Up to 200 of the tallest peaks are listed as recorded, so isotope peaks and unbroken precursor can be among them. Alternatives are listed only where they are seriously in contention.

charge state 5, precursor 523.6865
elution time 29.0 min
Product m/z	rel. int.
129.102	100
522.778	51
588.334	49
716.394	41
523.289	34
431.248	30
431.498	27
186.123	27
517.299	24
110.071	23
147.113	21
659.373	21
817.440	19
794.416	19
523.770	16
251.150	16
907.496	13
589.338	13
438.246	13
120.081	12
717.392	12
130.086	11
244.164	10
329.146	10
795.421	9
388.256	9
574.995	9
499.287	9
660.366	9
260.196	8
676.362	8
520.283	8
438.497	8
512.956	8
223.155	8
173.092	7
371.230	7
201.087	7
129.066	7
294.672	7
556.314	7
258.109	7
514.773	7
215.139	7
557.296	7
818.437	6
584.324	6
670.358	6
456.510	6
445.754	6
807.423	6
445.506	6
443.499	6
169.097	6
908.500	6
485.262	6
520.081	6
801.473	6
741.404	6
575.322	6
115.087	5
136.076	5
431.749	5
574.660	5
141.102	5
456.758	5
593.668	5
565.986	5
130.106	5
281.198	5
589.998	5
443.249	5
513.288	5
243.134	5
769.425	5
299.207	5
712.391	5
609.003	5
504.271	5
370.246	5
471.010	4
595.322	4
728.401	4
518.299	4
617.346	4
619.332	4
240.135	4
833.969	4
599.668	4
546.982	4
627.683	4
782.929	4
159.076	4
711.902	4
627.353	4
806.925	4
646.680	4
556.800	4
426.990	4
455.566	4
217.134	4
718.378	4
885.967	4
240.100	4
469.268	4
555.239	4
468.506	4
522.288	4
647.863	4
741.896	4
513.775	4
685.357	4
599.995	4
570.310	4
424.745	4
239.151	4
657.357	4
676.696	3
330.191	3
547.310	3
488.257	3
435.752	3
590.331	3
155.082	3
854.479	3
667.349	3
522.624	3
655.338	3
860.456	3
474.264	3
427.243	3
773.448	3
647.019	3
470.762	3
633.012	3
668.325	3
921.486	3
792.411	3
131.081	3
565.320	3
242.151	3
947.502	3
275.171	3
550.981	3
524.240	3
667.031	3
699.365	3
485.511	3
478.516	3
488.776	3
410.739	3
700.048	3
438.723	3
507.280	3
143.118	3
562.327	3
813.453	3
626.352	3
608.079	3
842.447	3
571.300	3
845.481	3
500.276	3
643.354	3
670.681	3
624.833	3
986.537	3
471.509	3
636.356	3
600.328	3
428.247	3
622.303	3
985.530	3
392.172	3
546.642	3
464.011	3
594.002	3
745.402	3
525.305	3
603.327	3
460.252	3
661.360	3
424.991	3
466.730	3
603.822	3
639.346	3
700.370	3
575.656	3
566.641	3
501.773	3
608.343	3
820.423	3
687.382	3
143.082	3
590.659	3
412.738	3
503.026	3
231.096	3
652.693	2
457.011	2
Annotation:
  147.11 y1 +K
  260.20 y2 +I
  388.26 y3 +Q
  517.30 y4 +E
  588.33 y5 +A
  294.67 y5^2
  659.37 y6 +A
  330.19 y6^2
  716.39 y7 +G
  817.44 y8 +T
  186.12 b2 +GK
  299.21 b3 +L
  557.30 b5 +EE
  685.36 b6 +Q
  813.45 b7 +K
  647.86 b11^2
  711.90 b12^2 +K
  833.97 b14^2 +PF
  556.31 b14^3
  600.00 b15^3 +M
  676.36 b18^3 +TGA
  700.05 b19^3 +A
  129.10 y1-H2O
  130.09 y1-NH3
  370.25 y3-H2O
  371.23 y3-NH3
  499.29 y4-H2O
  500.28 y4-NH3
  699.37 y7-NH3
  169.10 b2-NH3
  281.20 b3-H2O
  141.10 b3-H2O^2
  667.35 b6-H2O
  668.33 b6-NH3
  639.35 b11-NH3^2
  657.36 a6
  520.08 parent-H2O^5
  329.15 int. AEQ
  120.08 imm. F
  130.11 y1-H2O iso1
  518.30 y4 iso1
  520.28 parent-H2O^5 iso1
  589.34 y5 iso1
  600.33 b15^3 iso1
  676.70 b18^3 iso1
  700.37 y7-NH3 iso1
  717.39 y7 iso1
  818.44 y8 iso1
Candidates, best first:
* GKLEEQKPERVKPFMTGAAEQIK - confident, 99%
Elemental formula: C115H192N32O35S
Error: +0.5 ppm
Bonds covered: 16 of 22
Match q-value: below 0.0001
Protein: Translationally-controlled tumor protein (Tpt1, P63028)
Protein positions: 101-123
Residues the ladder does not order: G1-K2, P8-V11, P13-F14

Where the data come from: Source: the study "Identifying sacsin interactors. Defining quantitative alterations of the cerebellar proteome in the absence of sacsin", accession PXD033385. The study covers Homo sapiens and Mus musculus. The sample: strain: C57BL/6; material: cerebellum; genotype: wild type; extract: whole tissue lysate (8 M urea); method: Orbitrap Exploris 480. Enzyme: trypsin. Acquired with HCD fragmentation.